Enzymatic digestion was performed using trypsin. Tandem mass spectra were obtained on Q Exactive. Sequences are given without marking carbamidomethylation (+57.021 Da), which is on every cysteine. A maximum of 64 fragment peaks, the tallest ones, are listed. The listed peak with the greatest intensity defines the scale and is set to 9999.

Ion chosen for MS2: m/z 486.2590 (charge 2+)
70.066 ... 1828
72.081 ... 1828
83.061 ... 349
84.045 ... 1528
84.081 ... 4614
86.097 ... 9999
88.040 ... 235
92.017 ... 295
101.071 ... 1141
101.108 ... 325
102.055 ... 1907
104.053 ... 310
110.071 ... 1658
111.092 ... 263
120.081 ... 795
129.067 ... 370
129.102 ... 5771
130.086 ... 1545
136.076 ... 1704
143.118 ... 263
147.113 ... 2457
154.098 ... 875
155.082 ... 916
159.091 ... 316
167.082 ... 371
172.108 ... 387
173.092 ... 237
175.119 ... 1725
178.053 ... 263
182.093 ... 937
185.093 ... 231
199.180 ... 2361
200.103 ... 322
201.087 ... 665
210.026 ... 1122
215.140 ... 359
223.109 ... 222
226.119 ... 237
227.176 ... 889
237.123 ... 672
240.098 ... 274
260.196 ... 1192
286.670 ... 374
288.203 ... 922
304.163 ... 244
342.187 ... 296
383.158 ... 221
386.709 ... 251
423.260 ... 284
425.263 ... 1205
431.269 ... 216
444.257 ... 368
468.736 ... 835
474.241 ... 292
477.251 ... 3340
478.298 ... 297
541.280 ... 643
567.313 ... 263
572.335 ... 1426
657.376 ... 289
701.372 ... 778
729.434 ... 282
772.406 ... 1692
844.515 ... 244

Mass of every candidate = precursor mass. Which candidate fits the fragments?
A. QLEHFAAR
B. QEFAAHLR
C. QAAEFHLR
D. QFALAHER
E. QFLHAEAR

Choice C (QAAEFHLR).

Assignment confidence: very high
Peak labels:
y(1): 175.119
y(2): 288.203
y(3): 425.263
y(4): 572.335
y(4)^2: 286.670
y(5): 701.372
y(6): 772.406
y(6)^2: 386.709
b(2): 200.103
y(5)-H2O^2: 342.187
b(2)-H2O: 182.093
b(4)-NH3: 383.158
a(1): 101.071
a(2): 172.108
parent-H2O^2: 477.251
internal AE-CO: 173.092
internal AE: 201.087
imm(E-H2O): 84.045
imm(L/I): 86.097
imm(E): 102.055
imm(H): 110.071
imm(F): 120.081